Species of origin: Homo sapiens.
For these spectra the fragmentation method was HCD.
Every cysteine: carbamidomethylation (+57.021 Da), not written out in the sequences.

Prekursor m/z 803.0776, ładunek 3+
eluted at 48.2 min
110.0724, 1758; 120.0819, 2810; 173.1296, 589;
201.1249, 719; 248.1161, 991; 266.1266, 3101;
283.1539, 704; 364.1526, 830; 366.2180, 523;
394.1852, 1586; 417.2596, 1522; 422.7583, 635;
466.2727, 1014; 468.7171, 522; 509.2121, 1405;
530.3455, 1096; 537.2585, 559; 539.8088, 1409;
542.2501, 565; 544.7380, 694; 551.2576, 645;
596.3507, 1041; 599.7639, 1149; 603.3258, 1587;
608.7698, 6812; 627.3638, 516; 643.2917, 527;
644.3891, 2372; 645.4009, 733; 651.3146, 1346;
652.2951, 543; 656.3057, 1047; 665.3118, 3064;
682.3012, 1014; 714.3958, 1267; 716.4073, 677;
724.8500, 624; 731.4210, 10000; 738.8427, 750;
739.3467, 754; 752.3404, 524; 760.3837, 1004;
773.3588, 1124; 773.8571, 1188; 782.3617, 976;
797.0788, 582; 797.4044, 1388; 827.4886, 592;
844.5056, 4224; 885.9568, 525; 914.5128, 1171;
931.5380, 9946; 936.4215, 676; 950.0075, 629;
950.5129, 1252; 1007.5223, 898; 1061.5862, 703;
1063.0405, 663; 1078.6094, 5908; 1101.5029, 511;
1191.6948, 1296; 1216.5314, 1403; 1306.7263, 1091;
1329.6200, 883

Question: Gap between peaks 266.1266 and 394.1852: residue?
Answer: Difference 128.0586, in line with glutamine (Q) (residue mass 128.0586).

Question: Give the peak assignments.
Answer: 417.2596: y3, 530.3455: y4, 644.3891: y5, 731.4210: y6, 366.2180: y6^2, 844.5056: y7, 422.7583: y7^2, 931.5380: y8, 466.2727: y8^2, 1078.6094: y9, 539.8088: y9^2, 1191.6948: y10, 596.3507: y10^2, 1306.7263: y11, 885.9568: y15^2, 950.0075: y16^2, 1007.5223: y17^2, 266.1266: b3, 394.1852: b4, 509.2121: b5, 752.3404: b7, 1101.5029: b10, 551.2576: b10^2, 1216.5314: b11, 608.7698: b11^2, 1329.6200: b12, 665.3118: b12^2, 738.8427: b13^2, 782.3617: b14^2, 627.3638: y5-NH3, 714.3958: y6-NH3, 914.5128: y8-NH3, 1061.5862: y9-NH3, 1063.0405: y18-NH3^2, 248.1161: b3-H2O, 936.4215: b9-H2O, 468.7171: b9-H2O^2, 542.2501: b10-H2O^2, 599.7639: b11-H2O^2, 656.3057: b12-H2O^2, 773.3588: b14-H2O^2, 773.8571: b14-NH3^2, 797.0788: p-H2O^3, 797.4044: p-NH3^3, 173.1296: int. SI-CO, 201.1249: int. SI, 364.1526: int. TFD, 110.0724: imm(H), 120.0819: imm(F), 739.3467: b13^2 M+1, 950.5129: y16^2 M+1

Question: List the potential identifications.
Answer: AGHQDKDTTFDLFSISNINRK
Posterior probability: 0.99

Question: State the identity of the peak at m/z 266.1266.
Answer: The peak at m/z 266.1266 is b3: the first 3 residues (AGH), charge 1+.